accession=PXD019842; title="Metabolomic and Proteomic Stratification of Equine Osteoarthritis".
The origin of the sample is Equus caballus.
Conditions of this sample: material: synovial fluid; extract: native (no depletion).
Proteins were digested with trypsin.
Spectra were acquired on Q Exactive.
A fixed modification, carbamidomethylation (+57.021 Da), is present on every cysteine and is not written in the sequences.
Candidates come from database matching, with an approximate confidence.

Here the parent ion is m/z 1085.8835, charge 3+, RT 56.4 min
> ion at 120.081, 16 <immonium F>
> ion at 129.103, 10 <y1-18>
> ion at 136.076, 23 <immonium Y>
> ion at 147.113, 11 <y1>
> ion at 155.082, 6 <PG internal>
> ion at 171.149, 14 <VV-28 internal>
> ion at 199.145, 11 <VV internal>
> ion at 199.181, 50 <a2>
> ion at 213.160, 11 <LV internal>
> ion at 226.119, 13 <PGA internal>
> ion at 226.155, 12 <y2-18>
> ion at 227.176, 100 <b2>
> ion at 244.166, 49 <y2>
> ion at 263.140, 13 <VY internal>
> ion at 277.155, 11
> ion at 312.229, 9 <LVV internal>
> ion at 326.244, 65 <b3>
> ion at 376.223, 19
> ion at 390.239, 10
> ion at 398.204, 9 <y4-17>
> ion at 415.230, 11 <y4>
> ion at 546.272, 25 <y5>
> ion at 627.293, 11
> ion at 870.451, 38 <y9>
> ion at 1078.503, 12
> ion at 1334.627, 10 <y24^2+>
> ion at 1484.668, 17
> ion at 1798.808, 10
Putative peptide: LLVVYPWTQRFFDSFGDLSNPGAVMGNPK
Assignment confidence: good, 90%
Also possible: none in contention
Calculated monoisotopic mass: 3254.6223 Da
Bond coverage: 8 of 28
Taxon: Equus caballus
Neutral mass: 3254.629 Da